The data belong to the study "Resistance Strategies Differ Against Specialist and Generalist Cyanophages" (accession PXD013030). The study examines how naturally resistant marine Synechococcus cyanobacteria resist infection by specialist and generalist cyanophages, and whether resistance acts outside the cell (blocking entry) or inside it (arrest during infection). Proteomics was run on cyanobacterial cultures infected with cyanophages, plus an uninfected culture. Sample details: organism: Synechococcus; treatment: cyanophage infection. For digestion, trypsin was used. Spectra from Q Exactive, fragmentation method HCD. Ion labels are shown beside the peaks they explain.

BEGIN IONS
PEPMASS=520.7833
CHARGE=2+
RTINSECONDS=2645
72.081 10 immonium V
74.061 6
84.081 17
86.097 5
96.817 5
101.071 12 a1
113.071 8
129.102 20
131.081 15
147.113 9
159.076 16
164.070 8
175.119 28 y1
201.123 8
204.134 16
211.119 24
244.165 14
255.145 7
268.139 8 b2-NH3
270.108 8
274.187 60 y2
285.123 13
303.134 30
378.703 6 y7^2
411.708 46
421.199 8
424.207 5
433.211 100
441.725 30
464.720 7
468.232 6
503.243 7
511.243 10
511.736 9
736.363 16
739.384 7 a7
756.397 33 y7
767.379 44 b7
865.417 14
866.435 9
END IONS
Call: [+57.0215]-ARPNAAEVR
Probability correct: 0.35
Other possibilities: none found
Observed mass: 1039.552 Da